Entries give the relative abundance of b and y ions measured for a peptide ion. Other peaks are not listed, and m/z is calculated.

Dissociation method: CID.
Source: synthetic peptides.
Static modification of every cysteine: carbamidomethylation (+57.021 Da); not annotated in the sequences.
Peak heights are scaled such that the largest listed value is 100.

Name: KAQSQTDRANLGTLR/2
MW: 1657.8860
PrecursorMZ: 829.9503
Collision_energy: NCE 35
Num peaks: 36
288.203 2 y2+
328.198 3 b3+
389.251 2 y3+
415.230 3 b4+
446.272 10 y4+
450.772 12 y8++
458.236 2 b8++
508.286 2 y9++
543.289 5 b5+
550.776 3 b10++
558.810 1 y10++
559.356 14 y5+
607.318 4 b11++
622.839 3 y11++
635.829 4 b12++
644.336 6 b6+
666.355 12 y12++
673.399 15 y6+
686.352 7 b13++
730.384 13 y13++
742.894 16 b14++
744.436 59 y7+
759.363 100 b7+
765.903 16 y14++
900.537 88 y8+
915.464 10 b8+
986.501 4 b9+
1015.564 1 y9+
1100.544 13 b10+
1116.612 2 y10+
1213.628 10 b11+
1270.650 5 b12+
1331.703 4 y12+
1371.698 3 b13+
1459.761 1 y13+
1484.782 27 b14+

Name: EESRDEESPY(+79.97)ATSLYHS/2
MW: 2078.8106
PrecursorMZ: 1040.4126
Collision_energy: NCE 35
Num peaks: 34
346.124 1 b3+
406.172 12 y3+
502.226 3 b4+
511.205 1 y8++
519.256 13 y4+
603.247 1 y10++
606.288 18 y5+
617.253 15 b5+
651.730 1 b10++
667.769 3 y11++
687.248 3 b11++
707.336 12 y6+
732.290 1 y12++
746.295 18 b6+
778.373 19 y7+
781.288 6 b13++
837.830 2 b14++
867.854 4 y14++
875.338 53 b7+
911.370 58 y15++
962.370 36 b8+
975.891 13 y16++
987.891 48 b16++
1021.403 27 y8+
1118.455 100 y9+
1205.487 91 y10+
1334.530 10 y11+
1373.489 3 b11+
1463.573 8 y12+
1474.537 4 b12+
1561.569 3 b13+
1578.600 4 y13+
1674.653 6 b14+
1837.716 16 b15+

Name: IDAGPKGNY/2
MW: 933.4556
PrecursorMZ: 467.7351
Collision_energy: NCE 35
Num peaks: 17
182.081 17 y1+
229.118 57 b2+
289.650 2 y5++
296.124 1 y2+
300.155 16 b3+
353.680 10 y7++
357.177 9 b4+
377.198 6 b8++
411.193 2 y8++
454.230 1 b5+
578.293 27 y5+
582.325 4 b6+
635.315 34 y6+
639.346 2 b7+
706.352 100 y7+
753.389 30 b8+
821.379 17 y8+

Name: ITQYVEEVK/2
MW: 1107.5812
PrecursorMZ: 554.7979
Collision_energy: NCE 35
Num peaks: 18
215.139 19 b2+
246.181 8 y2+
302.171 1 y5++
343.198 7 b3+
375.224 9 y3+
383.703 4 y6++
447.732 45 y7++
498.256 21 y8++
504.266 26 y4+
506.261 16 b4+
603.335 22 y5+
605.329 11 b5+
734.372 7 b6+
766.398 72 y6+
863.415 8 b7+
894.457 100 y7+
962.483 18 b8+
995.504 18 y8+

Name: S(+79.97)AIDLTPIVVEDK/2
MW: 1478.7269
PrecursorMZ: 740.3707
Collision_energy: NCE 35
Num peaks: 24
262.140 3 y2+
351.705 1 y6++
352.127 37 b3+
391.182 9 y3+
400.232 5 y7++
467.154 14 b4+
490.251 29 y4+
564.811 27 y10++
580.238 26 b5+
589.319 14 y5+
621.353 9 y11++
656.872 7 y12++
681.286 19 b6+
702.403 4 y6+
778.338 1 b7+
799.456 85 y7+
891.422 3 b8+
900.504 100 y8+
990.491 6 b9+
1013.588 19 y9+
1089.559 6 b10+
1128.615 57 y10+
1218.602 2 b11+
1241.699 3 y11+

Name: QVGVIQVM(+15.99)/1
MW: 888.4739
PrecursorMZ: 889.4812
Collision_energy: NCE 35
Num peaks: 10
265.122 9 y2+
384.224 7 b4+
393.180 41 y3+
497.308 36 b5+
506.264 36 y4+
605.333 4 y5+
625.367 34 b6+
662.354 31 y6+
724.435 100 b7+
761.423 4 y7+

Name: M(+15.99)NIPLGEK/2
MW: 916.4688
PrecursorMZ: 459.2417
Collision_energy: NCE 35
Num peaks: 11
147.113 3 y1+
262.086 19 b2+
333.177 9 y3+
375.170 62 b3+
446.261 3 y4+
543.314 100 y5+
585.307 2 b5+
642.328 2 b6+
656.398 19 y6+
770.441 4 y7+
771.371 9 b7+

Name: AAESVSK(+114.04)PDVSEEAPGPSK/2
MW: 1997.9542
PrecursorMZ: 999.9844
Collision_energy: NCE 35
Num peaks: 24
331.198 1 y3+
388.219 1 y4+
458.225 3 b5+
485.272 17 y5+
545.257 2 b6+
556.309 6 y6+
685.352 3 y7+
771.376 4 y14++
787.394 30 b7+
814.394 2 y8+
820.910 4 y15++
864.426 5 y16++
901.426 10 y9+
928.947 1 y17++
964.466 2 y18++
1098.543 6 b10+
1115.521 1 y11+
1185.575 2 b11+
1212.574 100 y12+
1314.617 2 b12+
1443.660 4 b13+
1454.712 6 y13+
1514.697 17 b14+
1541.744 13 y14+

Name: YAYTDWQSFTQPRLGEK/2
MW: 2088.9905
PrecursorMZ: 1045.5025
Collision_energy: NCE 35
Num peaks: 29
333.177 2 y3+
398.171 3 b3+
446.261 4 y4+
499.219 2 b4+
538.298 2 y9++
602.362 3 y5+
614.246 11 b5+
699.415 100 y6+
738.883 25 y12++
796.397 7 y13++
800.325 11 b6+
827.473 22 y7+
846.921 13 y14++
928.384 85 b7+
963.971 6 y16++
972.450 4 b16++
1015.416 8 b8+
1075.589 24 y9+
1162.484 68 b9+
1263.532 4 b10+
1290.680 25 y11+
1391.590 12 b11+
1476.759 46 y12+
1591.786 10 y13+
1644.744 3 b13+
1692.834 5 y14+
1757.828 2 b14+
1814.850 1 b15+
1943.892 2 b16+

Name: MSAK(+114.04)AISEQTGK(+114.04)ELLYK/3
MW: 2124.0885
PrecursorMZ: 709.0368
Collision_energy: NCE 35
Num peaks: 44
219.080 10 b2+
266.631 2 b4++
268.676 3 y4++
290.117 4 b3+
310.176 40 y2+
333.197 3 y5++
358.692 4 b6++
402.208 2 b7++
423.260 26 y3+
454.266 3 y6++
466.729 7 b8++
482.777 9 y7++
530.758 9 b9++
532.255 28 b4+
533.301 32 y8++
536.344 25 y4+
581.282 9 b10++
597.330 17 y9++
603.292 28 b5+
609.793 16 b11++
661.851 22 y10++
665.387 58 y5+
716.376 33 b6+
730.862 14 b12++
761.909 51 y12++
795.383 15 b13++
797.428 100 y13++
803.408 25 b7+
851.925 11 b14++
907.525 17 y6+
908.467 39 b15++
918.497 39 y14++
932.451 26 b8+
954.015 96 y15++
964.546 59 y7+
989.999 22 b16++
997.531 51 y16++
1060.509 13 b9+
1065.594 40 y8+
1161.557 6 b10+
1193.652 7 y9+
1218.578 2 b11+
1409.727 4 y11+
1522.811 1 y12+

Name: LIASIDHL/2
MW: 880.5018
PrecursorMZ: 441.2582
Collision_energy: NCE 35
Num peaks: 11
227.175 35 b2+
298.213 6 b3+
375.711 2 b7++
384.188 5 y3+
385.245 4 b4+
497.272 4 y4+
498.329 2 b5+
584.304 12 y5+
655.341 100 y6+
750.414 1 b7+
768.425 2 y7+

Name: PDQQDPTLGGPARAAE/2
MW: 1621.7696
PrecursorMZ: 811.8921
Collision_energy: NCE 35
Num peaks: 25
341.146 6 b3+
446.236 4 y4+
469.204 6 b4+
520.280 1 y11++
584.231 52 b5+
614.326 8 y6+
641.823 1 y13++
667.328 14 b13++
671.347 13 y7+
681.284 3 b6+
702.847 11 b14++
705.852 11 y14++
728.369 38 y8+
738.365 42 b15++
763.366 3 y15++
782.332 4 b7+
841.453 10 y9+
895.416 12 b8+
942.500 3 y10+
952.437 5 b9+
1009.458 4 b10+
1039.553 100 y11+
1154.580 22 y12+
1177.548 2 b12+
1282.639 5 y13+